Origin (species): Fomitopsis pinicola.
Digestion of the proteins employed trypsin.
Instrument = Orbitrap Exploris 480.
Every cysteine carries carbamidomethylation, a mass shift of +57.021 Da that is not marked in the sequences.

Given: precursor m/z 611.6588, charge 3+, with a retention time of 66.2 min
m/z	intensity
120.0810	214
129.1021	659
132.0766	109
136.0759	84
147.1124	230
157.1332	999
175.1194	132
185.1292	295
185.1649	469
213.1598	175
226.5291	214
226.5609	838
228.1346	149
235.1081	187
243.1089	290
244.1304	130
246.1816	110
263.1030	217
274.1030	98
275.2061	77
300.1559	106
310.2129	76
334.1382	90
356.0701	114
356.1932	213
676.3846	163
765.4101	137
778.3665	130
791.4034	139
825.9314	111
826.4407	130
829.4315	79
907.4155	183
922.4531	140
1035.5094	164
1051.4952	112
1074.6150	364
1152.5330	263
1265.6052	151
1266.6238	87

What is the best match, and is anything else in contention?
1. VLNQILTEMDGMNVKK - near certain, 99%

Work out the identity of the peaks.
mz,ion
129.10,y1-H2O
147.11,y1
185.16,a2
213.16,b2
275.21,y2
356.19,internal-LNQ
676.38,y6
791.40,y7
922.45,y8
1051.50,y9
1152.53,y10
1265.61,y11

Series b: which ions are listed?
b2.

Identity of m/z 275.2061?
m/z: 275.2061 | Ion: y2 | Description: the last 2 residues (KK), charge 1+